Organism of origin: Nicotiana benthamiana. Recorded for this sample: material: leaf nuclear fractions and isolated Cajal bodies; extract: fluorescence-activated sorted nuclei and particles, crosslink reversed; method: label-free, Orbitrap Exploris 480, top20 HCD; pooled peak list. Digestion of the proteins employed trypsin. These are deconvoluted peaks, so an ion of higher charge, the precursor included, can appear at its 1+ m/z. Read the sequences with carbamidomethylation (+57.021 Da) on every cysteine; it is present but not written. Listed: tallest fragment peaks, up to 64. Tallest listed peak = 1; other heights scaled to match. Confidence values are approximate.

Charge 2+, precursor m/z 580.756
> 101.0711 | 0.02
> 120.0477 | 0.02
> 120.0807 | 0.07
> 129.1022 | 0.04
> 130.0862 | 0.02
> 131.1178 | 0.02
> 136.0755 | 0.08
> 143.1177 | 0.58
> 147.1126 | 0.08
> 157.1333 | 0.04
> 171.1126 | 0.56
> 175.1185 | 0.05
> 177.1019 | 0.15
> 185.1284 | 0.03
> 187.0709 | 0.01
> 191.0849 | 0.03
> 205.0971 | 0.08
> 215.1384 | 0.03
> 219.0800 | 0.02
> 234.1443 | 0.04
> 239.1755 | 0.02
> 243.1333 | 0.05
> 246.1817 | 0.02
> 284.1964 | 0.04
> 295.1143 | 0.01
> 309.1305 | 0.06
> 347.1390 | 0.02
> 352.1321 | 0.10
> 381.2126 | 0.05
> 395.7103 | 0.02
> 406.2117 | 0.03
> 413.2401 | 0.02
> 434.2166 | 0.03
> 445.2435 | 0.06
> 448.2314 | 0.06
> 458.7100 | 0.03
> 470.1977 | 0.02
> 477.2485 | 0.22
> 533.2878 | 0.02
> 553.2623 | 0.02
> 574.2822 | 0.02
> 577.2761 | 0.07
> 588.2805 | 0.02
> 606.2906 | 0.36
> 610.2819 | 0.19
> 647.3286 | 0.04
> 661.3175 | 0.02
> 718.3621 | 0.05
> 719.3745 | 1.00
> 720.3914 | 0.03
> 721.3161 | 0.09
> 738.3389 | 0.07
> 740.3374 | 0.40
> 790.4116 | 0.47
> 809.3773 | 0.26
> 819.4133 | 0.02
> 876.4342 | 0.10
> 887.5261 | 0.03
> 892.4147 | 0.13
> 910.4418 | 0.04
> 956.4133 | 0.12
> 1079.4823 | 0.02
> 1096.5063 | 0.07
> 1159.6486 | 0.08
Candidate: GFM[Oxidation]AQGGDFSK
Probability correct: 99%
Could also be: none close
Theoretical neutral mass: 1159.4968 Da
Bond coverage: 8 of 10
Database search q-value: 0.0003
Neutral mass: 1159.497 Da
Order taken from the database: G1-F2, G7-D8
Fragment ions: 147.1126 [y1], 234.1443 [y2], 381.2126 [y3], 553.2623 [y5], 610.2819 [y6], 738.3389 [y7], 809.3773 [y8], 956.4133 [y9], 205.0971 [b2], 352.1321 [b3], 129.1022 [y1-H2O], 130.0862 [y1-NH3], 721.3161 [y7-NH3], 892.4147 [y9-CH4SO], 470.1977 [y9-NH3²⁺], 177.1019 [a2], 347.1390 [int(M[Oxidation]AQ)], 101.0711 [imm. Q], 120.0807 [imm. F]